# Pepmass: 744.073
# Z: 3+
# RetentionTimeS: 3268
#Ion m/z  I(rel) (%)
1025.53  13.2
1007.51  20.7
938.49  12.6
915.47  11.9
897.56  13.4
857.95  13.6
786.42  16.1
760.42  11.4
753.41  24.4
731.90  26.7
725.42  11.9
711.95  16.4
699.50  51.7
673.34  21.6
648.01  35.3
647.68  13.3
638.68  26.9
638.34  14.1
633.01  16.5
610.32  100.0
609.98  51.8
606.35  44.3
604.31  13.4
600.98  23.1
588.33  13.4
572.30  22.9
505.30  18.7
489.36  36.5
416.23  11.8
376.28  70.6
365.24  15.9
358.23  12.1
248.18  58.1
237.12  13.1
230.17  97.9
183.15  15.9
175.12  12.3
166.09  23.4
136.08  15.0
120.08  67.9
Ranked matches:
1) [TMT6plex]-GAFTFQGSMIDM[Oxidation]PLLK[TMT6plex]	0.65
2) [TMT6plex]-GAFTFQGSM[Oxidation]IDMPLLK[TMT6plex]	0.35
The doubt is over which residue is modified.
Protein match: Citramalyl-CoA lyase, mitochondrial (Clybl, Q5I0K3)
Residues: 308-323
Organism: Rattus norvegicus
Ions assigned (best match): y1+ at 376.28, y2+ at 489.36, y4+ at 699.50, b2+ at 358.23, b3+ at 505.30, b4+ at 606.35, b5+ at 753.41, b7+ at 938.49, b8+ at 1025.53, y6-CH4SO+ at 897.56, y9-NH3++ at 638.34, b4-H2O+ at 588.33, b8-H2O+ at 1007.51, a5+ at 725.42, immonium F at 120.08, cleaved tag at 230.17

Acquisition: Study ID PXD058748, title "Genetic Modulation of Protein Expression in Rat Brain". Taxonomy: Rattus norvegicus. Sample details: material: whole brain. For digestion, trypsin was used. MS/MS on Orbitrap Fusion, fragmentation by HCD.